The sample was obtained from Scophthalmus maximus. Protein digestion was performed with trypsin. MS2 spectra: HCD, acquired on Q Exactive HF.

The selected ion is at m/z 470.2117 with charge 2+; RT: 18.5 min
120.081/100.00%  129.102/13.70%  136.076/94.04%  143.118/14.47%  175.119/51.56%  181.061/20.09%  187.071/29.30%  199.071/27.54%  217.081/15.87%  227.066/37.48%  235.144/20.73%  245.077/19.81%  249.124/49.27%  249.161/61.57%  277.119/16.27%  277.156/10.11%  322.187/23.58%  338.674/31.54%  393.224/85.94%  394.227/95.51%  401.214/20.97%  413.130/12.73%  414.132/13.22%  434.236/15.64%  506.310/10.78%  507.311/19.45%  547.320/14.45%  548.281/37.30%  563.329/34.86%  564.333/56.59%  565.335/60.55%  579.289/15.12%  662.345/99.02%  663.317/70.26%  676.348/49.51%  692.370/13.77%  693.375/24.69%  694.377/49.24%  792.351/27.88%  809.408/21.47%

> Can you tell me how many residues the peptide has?
7 residues long.

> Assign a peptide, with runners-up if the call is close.
FEDFPER - probable

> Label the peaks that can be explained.
F immonium (120.081), y1 (175.119), a2 (249.124), b2 (277.119), y3 (401.214), y4 (548.281), y5 (663.317), y6 (792.351)
Probably co-isolated: EDEGIAFR, charge 2, m/z 468.72; its peaks: b2 (245.077), y2 (322.187), y3 (393.224), y4 (506.310), y5 (563.329), y6 (692.370)